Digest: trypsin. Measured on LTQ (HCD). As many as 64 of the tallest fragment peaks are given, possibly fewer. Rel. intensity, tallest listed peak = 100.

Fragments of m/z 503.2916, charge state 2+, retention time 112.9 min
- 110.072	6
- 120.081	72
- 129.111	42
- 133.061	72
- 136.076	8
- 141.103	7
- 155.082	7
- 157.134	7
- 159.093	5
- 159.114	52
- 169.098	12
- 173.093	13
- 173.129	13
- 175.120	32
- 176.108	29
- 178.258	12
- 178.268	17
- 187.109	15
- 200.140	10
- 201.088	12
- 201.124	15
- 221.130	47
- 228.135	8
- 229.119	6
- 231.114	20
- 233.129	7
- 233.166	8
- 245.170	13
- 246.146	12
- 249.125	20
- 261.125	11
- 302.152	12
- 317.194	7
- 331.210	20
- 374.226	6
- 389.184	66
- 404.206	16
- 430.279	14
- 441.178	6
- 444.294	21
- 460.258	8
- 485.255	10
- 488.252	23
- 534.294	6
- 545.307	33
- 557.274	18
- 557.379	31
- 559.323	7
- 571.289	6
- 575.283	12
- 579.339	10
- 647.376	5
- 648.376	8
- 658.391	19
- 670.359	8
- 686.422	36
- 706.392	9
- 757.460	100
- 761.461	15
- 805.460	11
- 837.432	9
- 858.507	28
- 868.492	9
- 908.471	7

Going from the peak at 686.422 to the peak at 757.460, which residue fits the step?
The step is 71.038; alanine (A) has residue mass 71.037 and matches it.

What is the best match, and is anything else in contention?
FTAELLGVR
Reliability: near certain, 99%

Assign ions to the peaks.
120.081: imm F, 175.120: y1, 221.130: a2, 231.114: b2-H2O, 249.125: b2, 302.152: b3-H2O, 331.210: y3, 444.294: y4, 557.379: y5, 686.422: y6, 757.460: y7, 858.507: y8

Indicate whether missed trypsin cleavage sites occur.
No missed sites.

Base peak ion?
m/z 757.460 is identified as y7, representing the last 7 residues (AELLGVR), charge 1+.